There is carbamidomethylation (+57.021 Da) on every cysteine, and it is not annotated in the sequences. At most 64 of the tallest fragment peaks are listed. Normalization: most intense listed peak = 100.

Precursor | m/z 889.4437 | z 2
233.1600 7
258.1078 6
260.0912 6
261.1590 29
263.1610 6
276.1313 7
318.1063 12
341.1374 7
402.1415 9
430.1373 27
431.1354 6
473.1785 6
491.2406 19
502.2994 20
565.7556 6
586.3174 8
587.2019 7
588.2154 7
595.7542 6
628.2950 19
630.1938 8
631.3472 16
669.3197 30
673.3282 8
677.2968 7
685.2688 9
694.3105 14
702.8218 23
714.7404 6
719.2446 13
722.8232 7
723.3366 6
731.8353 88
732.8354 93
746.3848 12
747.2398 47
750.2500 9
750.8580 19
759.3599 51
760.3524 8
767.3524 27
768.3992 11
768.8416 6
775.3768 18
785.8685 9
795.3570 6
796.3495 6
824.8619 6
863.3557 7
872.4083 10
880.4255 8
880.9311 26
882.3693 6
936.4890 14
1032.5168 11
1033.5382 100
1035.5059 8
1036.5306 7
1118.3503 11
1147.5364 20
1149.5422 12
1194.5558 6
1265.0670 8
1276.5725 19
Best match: FILQEDGSLFHEQSK (almost certain, 99%)
Precursor neutral mass: 1776.873 Da; Residues whose order the peaks leave open: F1-I2, G7-L9, E12-K15
Fragment assignments:
491.2406: y4
628.2950: y5
775.3768: y6
1032.5168: y9
1147.5364: y10
1276.5725: y11
702.8218: y12^2+
759.3599: y13^2+
261.1590: b2
502.2994: b4
631.3472: b5
746.3848: b6
565.7556: y10-NH3^2+
694.3105: y12-NH3^2+
750.8580: y13-NH3^2+
872.4083: b8-H2O
880.4255: p-H2O^2+
880.9311: p-NH3^2+
Probable co-eluting peptide: MDAPDGCPPAVYEVMK (2+, m/z 890.39): b7 747.2398, y6 768.3992, y8 936.4890, y9 1033.5382

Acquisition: Sample origin: Homo sapiens. The protein sample was treated with trypsin for digestion. Acquisition was done on autoflex.